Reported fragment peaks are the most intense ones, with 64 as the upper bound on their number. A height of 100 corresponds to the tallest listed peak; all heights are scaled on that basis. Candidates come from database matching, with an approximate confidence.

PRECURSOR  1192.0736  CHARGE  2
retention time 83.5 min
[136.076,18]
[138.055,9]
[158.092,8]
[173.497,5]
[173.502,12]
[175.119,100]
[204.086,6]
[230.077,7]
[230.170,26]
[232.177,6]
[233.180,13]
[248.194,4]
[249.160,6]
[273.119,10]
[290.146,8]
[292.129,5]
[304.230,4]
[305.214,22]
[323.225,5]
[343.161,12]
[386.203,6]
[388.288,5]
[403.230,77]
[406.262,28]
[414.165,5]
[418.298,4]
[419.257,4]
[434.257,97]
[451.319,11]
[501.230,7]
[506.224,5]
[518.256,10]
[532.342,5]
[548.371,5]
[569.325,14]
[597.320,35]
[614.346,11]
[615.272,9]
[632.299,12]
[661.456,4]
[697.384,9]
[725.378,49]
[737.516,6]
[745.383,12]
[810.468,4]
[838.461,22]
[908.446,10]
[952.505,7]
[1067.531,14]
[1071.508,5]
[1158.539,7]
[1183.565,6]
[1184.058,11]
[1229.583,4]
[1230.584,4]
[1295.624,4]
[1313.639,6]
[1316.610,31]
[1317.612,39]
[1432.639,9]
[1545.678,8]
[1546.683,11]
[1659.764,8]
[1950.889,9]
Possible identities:
- [TMTpro]-EYQLNDSASYYLNDLDR [almost certain]
PTMs: a TMTpro tag on the N-terminus
Chemical formula: C98[13C]7H156N24[15N]2O37
Calculated monoisotopic mass: 2382.1300 Da
Precursor mass error: +1.1 ppm
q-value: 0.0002
Residues whose order the peaks leave open: none
Peak annotations:
- 136.076: Imm-Y
- 158.092: y1-NH3
- 175.119: y1
- 230.077: int. ND
- 273.119: y2-NH3
- 290.146: y2
- 292.129: int. YQ
- 305.214: intact tag
- 343.161: int. LND
- 386.203: y3-NH3
- 403.230: y3
- 406.262: a1
- 414.165: int. SYY
- 434.257: b1
- 501.230: y4-NH3
- 506.224: int. YLND
- 518.256: y4
- 569.325: a2
- 597.320: b2
- 615.272: y5-NH3
- 632.299: y5
- 697.384: a3
- 725.378: b3
- 745.383: y6
- 810.468: a4
- 838.461: b4
- 908.446: y7
- 952.505: b5
- 1067.531: b6
- 1071.508: y8
- 1158.539: y9
- 1183.565: precursor-NH3++
- 1184.058: precursor-NH3++ M+1
- 1229.583: y10
- 1230.584: y10 M+1
- 1316.610: y11
- 1317.612: y11 M+1
- 1545.678: y13
- 1546.683: y13 M+1

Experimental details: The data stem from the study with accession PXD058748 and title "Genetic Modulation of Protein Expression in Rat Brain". Sample: Rattus norvegicus. The sample: material: whole brain. Peptides were generated by digestion with trypsin. MS instrument: Orbitrap Fusion | fragmentation: HCD.